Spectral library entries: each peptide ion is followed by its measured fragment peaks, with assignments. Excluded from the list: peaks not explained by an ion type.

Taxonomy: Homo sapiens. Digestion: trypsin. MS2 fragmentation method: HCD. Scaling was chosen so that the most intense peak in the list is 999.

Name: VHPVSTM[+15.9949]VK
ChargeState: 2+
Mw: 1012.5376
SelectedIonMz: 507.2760
mz_array: [777.416,759.410,713.418,680.363,631.310,581.296,532.243,517.297,494.264,457.742,448.736,430.267,425.743,393.217,389.212,284.160,237.134,209.140,197.128,169.133,147.113,130.087,129.102,110.071]
intensity_array: [701,38,758,36,52,107,53,78,34,47,26,32,23,36,39,23,999,294,35,54,53,40,134,380]
label: ["y7+","y7-H2O+","y7-CH4SO+","y6+","int. PVSTM[+15.9949]V","y5+","int. PVSTM[+15.9949]","y5-CH4SO+","y4+","y8++","y8-H2O++","y4-CH4SO+","y8-CH4SO++","y3+","y7++","int. PVS","b2+","a2+","int. PV","int. PV-CO","y1+","y1-NH3+","y1-H2O+","immonium H"]
ID confidence: 0.99

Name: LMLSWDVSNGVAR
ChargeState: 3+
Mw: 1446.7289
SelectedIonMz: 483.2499
mz_array: [702.389,603.320,586.292,516.289,502.229,499.261,402.246,389.144,246.156,245.132,229.131,217.137,175.119,159.092]
intensity_array: [190,999,386,575,208,215,537,235,371,631,199,741,613,369]
label: ["y7+","y6+","y6-NH3+","y5+","int. LSWD","y5-NH3+","y4+","int. SWD","y2+","b2+","y2-NH3+","a2+","y1+","immonium W"]
ID confidence: 0.99